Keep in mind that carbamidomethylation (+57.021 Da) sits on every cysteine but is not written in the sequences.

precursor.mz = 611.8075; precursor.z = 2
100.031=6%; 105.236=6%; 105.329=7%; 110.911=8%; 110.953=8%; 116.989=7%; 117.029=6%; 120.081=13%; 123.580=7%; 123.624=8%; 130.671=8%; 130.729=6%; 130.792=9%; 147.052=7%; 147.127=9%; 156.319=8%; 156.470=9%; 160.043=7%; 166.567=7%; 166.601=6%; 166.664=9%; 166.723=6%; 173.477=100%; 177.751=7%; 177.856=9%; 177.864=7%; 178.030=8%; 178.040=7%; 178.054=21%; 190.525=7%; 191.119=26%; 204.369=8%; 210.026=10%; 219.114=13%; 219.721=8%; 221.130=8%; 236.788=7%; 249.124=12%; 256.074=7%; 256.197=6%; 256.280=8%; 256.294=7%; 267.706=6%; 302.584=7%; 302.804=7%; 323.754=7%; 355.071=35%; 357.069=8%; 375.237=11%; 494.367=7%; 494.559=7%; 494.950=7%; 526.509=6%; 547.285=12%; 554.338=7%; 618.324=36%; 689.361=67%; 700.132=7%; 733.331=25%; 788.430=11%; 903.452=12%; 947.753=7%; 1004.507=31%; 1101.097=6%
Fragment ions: [(375.237, "y3"), (547.285, "y5"), (618.324, "y6"), (689.361, "y7"), (788.430, "y8"), (903.452, "y9"), (1004.507, "y10"), (219.114, "b2"), (191.119, "a2"), (120.081, "immonium F")]
Leading candidate: FATDVAAGDLSR (99%)
Elemental formula: C52H83N15O19 | Calculated mass: 1221.5990 Da | Cleavages seen: 7 of 11 | Protein's organism: Nitratidesulfovibrio vulgaris

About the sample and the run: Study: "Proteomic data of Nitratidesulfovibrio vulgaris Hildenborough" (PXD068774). Source species: Nitratidesulfovibrio vulgaris str. Hildenborough. Sample conditions: strain: Hildenborough DSM 644; material: whole cell pellet; treatment: no sulfamethoxazole; dose: 0 µM; medium: hydrogen, acetate, sulfate; time: day 31, late stationary phase; extract: tryptic digest of crude extract. The peptides result from digestion with trypsin. Instrument: Orbitrap Fusion (fragmentation by HCD).